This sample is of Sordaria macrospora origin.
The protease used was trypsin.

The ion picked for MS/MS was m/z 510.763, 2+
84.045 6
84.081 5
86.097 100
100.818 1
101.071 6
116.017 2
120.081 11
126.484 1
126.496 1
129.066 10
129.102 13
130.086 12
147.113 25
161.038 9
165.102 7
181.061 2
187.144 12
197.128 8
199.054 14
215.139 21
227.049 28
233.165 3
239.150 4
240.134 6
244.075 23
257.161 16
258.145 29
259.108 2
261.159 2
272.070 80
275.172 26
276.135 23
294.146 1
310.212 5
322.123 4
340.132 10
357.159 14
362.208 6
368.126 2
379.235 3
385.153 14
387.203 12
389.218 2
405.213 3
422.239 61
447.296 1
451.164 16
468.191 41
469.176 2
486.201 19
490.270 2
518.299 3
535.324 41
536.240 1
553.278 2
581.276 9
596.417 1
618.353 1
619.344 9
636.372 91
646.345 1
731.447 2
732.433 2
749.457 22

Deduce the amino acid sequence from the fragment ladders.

The uncharged mass of the precursor at m/z 510.763 (2+) is 1019.511 Da.

y series, C-terminal end first, starting from the mass of water plus a proton (19.018):
y1 147.113: +128.095 = K
y2 275.172: +128.059 = Q
y3 422.239: +147.067 = F
y4 535.324: +113.085 = L/I
y5 636.372: +101.048 = T
y6 749.457: +113.085 = L/I
Delta mass, final y ion to intact peptide (MH+): 271.06 = unidentified residues

b series (read from the N-terminus; start 1.007, a proton):
b 272.070: +271.063 = unidentified residues
b 385.153: +113.083 = L/I
b 486.201: +101.048 = T

Combined: {271.063}LTLFQK. These steps give only the mass of each gap. Leu and Ile weigh the same, so both are written L.

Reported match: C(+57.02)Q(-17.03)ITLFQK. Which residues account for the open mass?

C(+57.02)Q(-17.03) weighs 271.063, for the gap of 271.063.
Calculated mass 1019.511 Da; observed 1019.511 Da.

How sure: 90%
Identified fragments:
84.05  imm Q-17
84.08  imm K-17
86.10  imm L/I
101.07  imm Q
120.08  imm F
129.10  y1-18
130.09  y1-17
147.11  y1
187.14  int(IT-28)
197.13  int(IT-18)
215.14  int(IT)
233.17  int(LF-28)
244.08  a2
257.16  y2-18
258.15  y2-17
261.16  int(LF)
272.07  b2
275.17  y2
276.14  int(FQ)
357.16  a3
362.21  int(TLF)
368.13  b3-17
385.15  b3
389.22  int(LFQ)
405.21  y3-17
422.24  y3
468.19  b4-18
469.18  b4-17
486.20  b4
490.27  int(TLFQ)
518.30  y4-17
535.32  y4
581.28  b5-18
619.34  y5-17
636.37  y5
731.45  y6-18
732.43  y6-17
749.46  y6